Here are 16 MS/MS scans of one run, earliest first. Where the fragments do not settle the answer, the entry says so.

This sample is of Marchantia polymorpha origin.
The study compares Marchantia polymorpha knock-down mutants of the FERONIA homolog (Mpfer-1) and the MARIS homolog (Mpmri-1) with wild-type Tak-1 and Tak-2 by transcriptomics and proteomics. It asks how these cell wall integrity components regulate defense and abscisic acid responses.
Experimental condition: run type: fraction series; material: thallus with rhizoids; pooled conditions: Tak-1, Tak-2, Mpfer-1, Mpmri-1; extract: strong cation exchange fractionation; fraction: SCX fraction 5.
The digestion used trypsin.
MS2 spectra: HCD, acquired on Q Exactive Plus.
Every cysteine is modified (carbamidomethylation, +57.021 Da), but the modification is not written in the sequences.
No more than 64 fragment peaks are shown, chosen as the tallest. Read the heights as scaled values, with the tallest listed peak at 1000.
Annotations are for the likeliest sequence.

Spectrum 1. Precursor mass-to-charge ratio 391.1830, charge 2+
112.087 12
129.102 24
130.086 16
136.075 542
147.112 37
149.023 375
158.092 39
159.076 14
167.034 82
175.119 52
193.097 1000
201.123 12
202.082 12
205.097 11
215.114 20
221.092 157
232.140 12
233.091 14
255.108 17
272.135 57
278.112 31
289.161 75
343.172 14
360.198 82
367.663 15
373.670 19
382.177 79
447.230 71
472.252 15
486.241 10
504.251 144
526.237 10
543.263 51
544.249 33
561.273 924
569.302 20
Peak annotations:
  175.119 y1
  232.140 y2
  289.161 y3
  360.198 y4
  447.230 y5
  504.251 y6
  561.273 y7
  221.092 b2
  278.112 b3
  158.092 y1-NH3
  215.114 y2-NH3
  272.135 y3-NH3
  343.172 y4-NH3
  486.241 y6-H2O
  543.263 y7-H2O
  544.249 y7-NH3
  193.097 a2
  382.177 p-H2O²⁺
  159.076 internal SA
  202.082 internal GGS
  112.087 immonium R-NH3
  136.075 immonium Y
Possible peptides:
1. GYGGSAGGR, 99%
Elemental formula: C31H48N12O12 | Calculated monoisotopic mass: 780.3515 Da | Order not shown by the fragments: G1-Y2

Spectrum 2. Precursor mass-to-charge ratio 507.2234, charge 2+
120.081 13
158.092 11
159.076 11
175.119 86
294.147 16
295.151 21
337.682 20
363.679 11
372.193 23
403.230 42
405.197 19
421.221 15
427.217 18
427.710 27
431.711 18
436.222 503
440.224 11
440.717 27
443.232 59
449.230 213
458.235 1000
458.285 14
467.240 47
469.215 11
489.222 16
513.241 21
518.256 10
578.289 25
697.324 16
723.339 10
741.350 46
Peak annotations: no assignments
Possible peptides: not identified

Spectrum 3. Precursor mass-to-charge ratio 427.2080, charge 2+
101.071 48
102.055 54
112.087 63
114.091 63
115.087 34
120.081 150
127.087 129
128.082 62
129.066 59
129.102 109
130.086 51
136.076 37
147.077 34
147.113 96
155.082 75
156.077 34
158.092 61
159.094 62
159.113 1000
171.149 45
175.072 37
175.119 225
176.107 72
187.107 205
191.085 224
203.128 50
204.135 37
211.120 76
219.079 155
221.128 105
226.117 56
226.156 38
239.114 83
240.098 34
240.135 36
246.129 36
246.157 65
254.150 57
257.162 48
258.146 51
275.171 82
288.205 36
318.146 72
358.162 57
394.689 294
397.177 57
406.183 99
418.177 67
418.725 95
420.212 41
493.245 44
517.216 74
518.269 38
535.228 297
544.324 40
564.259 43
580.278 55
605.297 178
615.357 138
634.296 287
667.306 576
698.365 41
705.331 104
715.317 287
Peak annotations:
  147.113 y1
  275.171 y2
  493.245 y4
  580.278 y5
  667.306 y6
  187.107 b2
  129.102 y1-H2O
  130.086 y1-NH3
  257.162 y2-H2O
  258.146 y2-NH3
  159.113 a2
  101.071 immonium Q
Possible peptides:
1. SVSSSMQK, 85%
Elemental formula: C33H60N10O14S | Calculated monoisotopic mass: 852.4011 Da | Order not shown by the fragments: S1-V2, S5-M6
Probable co-eluting peptide: M[+15.9949]AVECAR (2+), giving y1 175.119, b2 219.079, y2 246.157, b3 318.146, y3 406.183, y4 535.228, y5 634.296, y6 705.331

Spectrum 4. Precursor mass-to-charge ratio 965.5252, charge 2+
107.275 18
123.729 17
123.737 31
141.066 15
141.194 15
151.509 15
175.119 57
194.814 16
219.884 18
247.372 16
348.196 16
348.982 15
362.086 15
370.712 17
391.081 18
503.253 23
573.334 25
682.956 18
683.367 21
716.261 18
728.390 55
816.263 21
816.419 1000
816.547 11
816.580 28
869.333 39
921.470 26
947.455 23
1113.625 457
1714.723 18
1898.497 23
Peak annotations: no assignments
Possible peptides: no peptide assigned

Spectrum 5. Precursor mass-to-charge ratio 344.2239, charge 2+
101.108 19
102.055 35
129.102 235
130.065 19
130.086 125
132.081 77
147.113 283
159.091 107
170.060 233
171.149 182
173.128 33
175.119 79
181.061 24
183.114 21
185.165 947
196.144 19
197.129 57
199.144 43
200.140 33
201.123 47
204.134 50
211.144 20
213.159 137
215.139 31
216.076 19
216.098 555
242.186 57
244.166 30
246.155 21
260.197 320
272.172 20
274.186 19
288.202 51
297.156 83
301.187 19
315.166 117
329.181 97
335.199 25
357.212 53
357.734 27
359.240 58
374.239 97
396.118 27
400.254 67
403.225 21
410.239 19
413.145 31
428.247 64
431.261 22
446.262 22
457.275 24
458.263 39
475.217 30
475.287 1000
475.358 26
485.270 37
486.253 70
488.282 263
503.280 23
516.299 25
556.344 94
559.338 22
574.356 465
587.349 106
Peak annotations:
  147.113 y1
  260.197 y2
  475.287 y5
  213.159 b2
  357.212 b4
  428.247 b5
  129.102 y1-H2O
  130.086 y1-NH3
  400.254 y4-H2O
  201.123 y4-NH3²⁺
  457.275 y5-H2O
  458.263 y5-NH3
  410.239 b5-H2O
  185.165 a2
  242.186 a3
  216.098 internal GSA
  329.181 internal IGSA
  101.108 immonium K
Possible peptides:
1. VIGSALK, 30%
2. IVGSALK, 5%

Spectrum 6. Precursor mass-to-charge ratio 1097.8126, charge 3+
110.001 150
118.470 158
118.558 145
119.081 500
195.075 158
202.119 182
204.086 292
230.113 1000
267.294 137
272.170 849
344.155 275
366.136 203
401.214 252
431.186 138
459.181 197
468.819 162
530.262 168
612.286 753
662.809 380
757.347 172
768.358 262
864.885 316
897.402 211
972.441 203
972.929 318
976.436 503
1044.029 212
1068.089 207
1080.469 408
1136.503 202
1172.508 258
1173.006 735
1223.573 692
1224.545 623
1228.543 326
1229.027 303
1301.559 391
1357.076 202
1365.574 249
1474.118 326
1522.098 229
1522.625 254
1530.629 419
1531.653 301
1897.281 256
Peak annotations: no assignments
Possible peptides: no confident match

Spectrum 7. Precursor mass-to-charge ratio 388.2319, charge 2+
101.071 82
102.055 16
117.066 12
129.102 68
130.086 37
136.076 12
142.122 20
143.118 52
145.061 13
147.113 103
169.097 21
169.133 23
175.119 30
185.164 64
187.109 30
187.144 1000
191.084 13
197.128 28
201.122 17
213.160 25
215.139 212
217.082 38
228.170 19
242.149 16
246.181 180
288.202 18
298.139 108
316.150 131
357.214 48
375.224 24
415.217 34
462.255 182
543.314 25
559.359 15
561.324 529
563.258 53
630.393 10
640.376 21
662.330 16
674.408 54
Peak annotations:
  147.113 y1
  246.181 y2
  375.224 y3
  462.255 y4
  561.324 y5
  674.408 y6
  215.139 b2
  129.102 y1-H2O
  130.086 y1-NH3
  228.170 y2-H2O
  357.214 y3-H2O
  543.314 y5-H2O
  197.128 b2-H2O
  187.144 a2
  169.097 internal VS-H2O
  185.164 internal LV-CO
  187.109 internal VS
  213.160 internal LV
  217.082 internal SE
  298.139 internal VSE-H2O
  316.150 internal VSE
  415.217 internal VSEV
  102.055 immonium E
Possible peptides:
1. TLVSEVK, 98%
Elemental formula: C34H62N8O12 | Calculated monoisotopic mass: 774.4487 Da | Order not shown by the fragments: none

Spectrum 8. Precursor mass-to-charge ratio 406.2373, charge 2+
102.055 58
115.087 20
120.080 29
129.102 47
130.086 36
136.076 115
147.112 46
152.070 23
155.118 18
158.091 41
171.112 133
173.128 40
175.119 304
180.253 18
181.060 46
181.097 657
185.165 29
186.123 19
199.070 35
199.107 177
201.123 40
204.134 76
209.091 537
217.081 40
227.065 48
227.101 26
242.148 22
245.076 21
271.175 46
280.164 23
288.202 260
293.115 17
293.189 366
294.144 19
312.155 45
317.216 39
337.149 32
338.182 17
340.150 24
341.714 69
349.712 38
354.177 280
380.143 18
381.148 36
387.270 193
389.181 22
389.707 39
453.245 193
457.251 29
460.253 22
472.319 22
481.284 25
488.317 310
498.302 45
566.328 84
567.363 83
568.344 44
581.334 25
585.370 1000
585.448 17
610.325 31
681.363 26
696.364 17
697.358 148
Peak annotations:
  175.119 y1
  288.202 y2
  387.270 y3
  488.317 y4
  585.370 y5
  293.189 y5²⁺
  341.714 y6²⁺
  227.101 b2
  158.091 y1-NH3
  271.175 y2-NH3
  567.363 y5-H2O
  568.344 y5-NH3
  209.091 b2-H2O
  102.055 a1
  199.107 a2
  173.128 internal TV-CO
  201.123 internal TV
Possible peptides:
1. EPPTVLR, 98%
Elemental formula: C36H62N10O11 | Calculated monoisotopic mass: 810.4600 Da | Order not shown by the fragments: none

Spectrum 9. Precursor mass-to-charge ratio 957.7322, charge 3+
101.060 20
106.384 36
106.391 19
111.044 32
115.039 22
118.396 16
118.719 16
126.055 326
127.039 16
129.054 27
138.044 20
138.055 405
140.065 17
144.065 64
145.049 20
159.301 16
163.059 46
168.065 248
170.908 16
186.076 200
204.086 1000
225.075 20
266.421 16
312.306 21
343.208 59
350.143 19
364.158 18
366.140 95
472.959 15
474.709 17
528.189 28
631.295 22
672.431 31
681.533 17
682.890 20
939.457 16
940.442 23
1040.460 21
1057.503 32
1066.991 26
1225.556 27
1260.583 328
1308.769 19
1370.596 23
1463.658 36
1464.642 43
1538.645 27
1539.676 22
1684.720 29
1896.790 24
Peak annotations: no assignments
Possible peptides: no confident match

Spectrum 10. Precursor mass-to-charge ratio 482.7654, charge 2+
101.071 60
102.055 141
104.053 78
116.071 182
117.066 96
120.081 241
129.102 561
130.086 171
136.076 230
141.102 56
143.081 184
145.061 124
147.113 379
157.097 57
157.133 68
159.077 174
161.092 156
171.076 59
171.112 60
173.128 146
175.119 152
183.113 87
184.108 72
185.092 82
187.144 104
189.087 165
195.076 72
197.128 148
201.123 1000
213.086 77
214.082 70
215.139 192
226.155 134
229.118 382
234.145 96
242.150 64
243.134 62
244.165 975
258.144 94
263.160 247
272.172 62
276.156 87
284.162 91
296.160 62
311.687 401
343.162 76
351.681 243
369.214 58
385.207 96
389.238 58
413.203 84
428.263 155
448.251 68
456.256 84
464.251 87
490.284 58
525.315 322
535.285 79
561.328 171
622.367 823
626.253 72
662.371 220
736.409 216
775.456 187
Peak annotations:
  175.119 y1
  428.263 y4
  525.315 y5
  263.160 y5²⁺
  622.367 y6
  311.687 y6²⁺
  736.409 y7
  229.118 b2
  343.162 b3
  201.123 a2
Possible peptides:
1. DINPPPGVR, 75%

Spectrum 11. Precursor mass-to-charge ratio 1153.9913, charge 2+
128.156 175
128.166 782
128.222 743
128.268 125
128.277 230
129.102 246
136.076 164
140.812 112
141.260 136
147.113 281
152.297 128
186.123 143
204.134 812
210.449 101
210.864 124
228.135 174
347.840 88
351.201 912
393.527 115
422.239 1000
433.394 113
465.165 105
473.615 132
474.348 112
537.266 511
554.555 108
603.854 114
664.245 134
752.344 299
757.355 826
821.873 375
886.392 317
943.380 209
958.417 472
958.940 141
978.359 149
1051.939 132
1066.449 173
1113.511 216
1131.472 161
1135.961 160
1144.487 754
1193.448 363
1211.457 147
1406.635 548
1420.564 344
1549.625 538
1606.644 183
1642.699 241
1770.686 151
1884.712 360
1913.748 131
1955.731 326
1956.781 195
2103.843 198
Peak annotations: no assignments
Possible peptides: no peptide assigned

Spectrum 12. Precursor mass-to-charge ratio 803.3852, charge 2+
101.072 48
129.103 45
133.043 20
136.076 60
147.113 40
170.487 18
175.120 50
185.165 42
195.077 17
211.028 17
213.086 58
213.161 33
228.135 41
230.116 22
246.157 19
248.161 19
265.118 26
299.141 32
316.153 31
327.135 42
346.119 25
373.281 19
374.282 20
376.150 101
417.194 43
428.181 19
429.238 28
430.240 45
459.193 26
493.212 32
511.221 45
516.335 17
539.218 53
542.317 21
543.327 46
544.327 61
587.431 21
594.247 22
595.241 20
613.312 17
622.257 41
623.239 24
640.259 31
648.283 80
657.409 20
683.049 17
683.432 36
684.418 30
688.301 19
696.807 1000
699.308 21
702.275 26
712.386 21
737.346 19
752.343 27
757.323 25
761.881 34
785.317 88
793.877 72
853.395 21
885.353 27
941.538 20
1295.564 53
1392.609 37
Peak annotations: no assignments
Possible peptides: no confident match

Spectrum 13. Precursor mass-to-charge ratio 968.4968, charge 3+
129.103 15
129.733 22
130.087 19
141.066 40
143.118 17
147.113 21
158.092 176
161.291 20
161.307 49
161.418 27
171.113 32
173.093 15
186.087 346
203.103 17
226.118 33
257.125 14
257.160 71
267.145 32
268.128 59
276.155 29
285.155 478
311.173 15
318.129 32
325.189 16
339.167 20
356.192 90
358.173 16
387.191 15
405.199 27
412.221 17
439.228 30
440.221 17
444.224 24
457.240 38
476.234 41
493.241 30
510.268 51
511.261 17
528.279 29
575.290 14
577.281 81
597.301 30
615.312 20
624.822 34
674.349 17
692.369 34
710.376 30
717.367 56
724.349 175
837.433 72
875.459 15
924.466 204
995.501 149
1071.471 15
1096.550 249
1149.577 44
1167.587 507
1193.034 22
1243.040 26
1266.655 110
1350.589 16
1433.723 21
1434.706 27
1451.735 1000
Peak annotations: no assignments
Possible peptides: no confident match

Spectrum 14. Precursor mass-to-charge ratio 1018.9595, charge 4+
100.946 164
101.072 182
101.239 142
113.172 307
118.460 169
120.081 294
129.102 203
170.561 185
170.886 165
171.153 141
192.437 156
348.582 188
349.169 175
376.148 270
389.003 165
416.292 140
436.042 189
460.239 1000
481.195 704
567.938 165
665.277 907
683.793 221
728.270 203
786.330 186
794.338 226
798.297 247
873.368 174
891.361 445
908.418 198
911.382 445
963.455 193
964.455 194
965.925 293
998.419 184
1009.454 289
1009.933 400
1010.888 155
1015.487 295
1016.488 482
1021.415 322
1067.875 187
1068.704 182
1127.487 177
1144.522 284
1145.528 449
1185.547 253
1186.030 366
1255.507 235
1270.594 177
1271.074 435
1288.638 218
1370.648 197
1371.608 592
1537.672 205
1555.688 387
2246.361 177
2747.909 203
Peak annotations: no assignments
Possible peptides: none found

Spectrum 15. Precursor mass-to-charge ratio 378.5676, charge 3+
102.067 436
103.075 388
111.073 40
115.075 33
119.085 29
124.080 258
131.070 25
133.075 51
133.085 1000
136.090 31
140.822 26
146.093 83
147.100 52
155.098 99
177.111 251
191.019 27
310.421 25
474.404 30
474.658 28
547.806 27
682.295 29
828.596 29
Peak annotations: no assignments
Possible peptides: not identified

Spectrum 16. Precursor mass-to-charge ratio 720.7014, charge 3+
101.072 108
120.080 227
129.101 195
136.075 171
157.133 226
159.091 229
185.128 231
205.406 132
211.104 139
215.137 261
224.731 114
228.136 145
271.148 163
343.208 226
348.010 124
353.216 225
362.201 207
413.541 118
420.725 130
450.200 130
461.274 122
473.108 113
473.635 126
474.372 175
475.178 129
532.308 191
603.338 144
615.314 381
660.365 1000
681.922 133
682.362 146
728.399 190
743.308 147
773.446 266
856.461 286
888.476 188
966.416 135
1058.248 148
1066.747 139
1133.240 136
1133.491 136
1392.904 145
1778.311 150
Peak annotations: no assignments
Possible peptides: unknown